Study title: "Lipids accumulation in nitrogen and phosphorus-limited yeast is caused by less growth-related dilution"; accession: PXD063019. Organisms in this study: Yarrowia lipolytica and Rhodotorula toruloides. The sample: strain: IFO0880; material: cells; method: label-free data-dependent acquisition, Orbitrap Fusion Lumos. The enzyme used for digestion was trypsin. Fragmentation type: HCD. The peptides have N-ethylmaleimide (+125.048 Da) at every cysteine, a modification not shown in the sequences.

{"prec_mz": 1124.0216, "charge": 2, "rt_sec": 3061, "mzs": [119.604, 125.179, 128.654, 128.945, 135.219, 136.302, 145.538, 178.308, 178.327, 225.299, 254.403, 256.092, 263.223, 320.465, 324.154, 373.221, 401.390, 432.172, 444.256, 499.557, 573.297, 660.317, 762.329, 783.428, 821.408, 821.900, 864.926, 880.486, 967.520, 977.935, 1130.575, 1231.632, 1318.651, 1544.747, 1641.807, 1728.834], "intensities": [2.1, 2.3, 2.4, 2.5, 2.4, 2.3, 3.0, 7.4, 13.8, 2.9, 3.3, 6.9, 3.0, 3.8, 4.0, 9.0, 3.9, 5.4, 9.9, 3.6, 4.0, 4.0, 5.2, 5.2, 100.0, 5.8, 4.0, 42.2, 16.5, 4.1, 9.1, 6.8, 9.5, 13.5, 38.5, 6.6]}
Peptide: DSAASSSPPESTYSPPLEAPTR
Confidence in the match: 99%
Next best: nothing close
Modifications: none
Chemical formula: C95H147N25O38
Bond coverage: 13 of 21
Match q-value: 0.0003
Precursor neutral mass: 2246.029 Da
Peak annotations: 821.408 [y15(2+)], 880.486 [y8], 1641.807 [y15], 967.520 [y9], 1544.747 [y14], 444.256 [y4], 1318.651 [y12], 1130.575 [y10], 373.221 [y3], 256.092 [b3-H2O], 1231.632 [y11], 1728.834 [y16], 432.172 [b5], 783.428 [y7], 864.926 [y16(2+)], 324.154 [int PPE], 573.297 [y5]